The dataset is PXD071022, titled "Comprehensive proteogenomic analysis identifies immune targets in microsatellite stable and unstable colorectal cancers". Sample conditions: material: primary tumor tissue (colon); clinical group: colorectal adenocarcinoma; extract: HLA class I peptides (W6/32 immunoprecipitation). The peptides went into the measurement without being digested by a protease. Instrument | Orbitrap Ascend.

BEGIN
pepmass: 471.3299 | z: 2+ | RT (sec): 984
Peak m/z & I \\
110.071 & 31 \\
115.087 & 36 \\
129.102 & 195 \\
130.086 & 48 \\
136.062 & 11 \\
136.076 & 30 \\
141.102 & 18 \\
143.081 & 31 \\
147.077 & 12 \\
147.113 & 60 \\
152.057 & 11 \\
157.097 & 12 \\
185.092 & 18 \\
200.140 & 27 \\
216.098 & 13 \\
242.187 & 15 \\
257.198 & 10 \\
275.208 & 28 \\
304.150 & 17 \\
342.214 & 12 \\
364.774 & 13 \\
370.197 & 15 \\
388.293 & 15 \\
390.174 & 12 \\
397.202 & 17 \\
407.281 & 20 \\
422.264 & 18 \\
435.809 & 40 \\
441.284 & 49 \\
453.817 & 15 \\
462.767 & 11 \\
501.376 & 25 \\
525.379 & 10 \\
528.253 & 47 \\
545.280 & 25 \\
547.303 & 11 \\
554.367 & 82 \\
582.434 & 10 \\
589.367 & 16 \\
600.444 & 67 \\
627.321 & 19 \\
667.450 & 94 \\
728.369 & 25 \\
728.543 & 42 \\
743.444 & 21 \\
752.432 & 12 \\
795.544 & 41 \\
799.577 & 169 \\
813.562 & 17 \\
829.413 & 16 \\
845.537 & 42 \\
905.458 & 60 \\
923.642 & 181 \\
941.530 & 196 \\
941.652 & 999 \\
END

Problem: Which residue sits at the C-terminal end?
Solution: Lysine (K)

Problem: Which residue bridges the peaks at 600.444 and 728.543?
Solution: Gap 128.099: lysine (K), residue mass 128.095.

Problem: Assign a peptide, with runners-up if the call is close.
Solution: AAAKVILKK - 0.99

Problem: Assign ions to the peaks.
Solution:
m/z 115.087: a2
m/z 129.102: y1-H2O
m/z 130.086: y1-NH3
m/z 143.081: b2
m/z 147.113: y1
m/z 257.198: y2-H2O
m/z 275.208: y2
m/z 342.214: b4
m/z 364.774: y6^2+
m/z 388.293: y3
m/z 435.809: y8^2+
m/z 441.284: b5
m/z 501.376: y4
m/z 554.367: b6
m/z 600.444: y5
m/z 667.450: b7
m/z 728.543: y6
m/z 795.544: b8
m/z 799.577: y7
m/z 941.652: p

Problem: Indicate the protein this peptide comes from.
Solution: Centromere protein W (CENPW, Q5EE01), residues 77 to 85.

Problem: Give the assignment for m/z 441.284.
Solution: m/z 441.284 is identified as b5, representing the first 5 residues (AAAKV), charge 1+.

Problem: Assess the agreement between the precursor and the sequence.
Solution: The calculated value is m/z 471.3289, and the resulting error is +2.0 ppm.

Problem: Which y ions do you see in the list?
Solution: y1, y2, y3, y4, y5, y6, y7 and y8.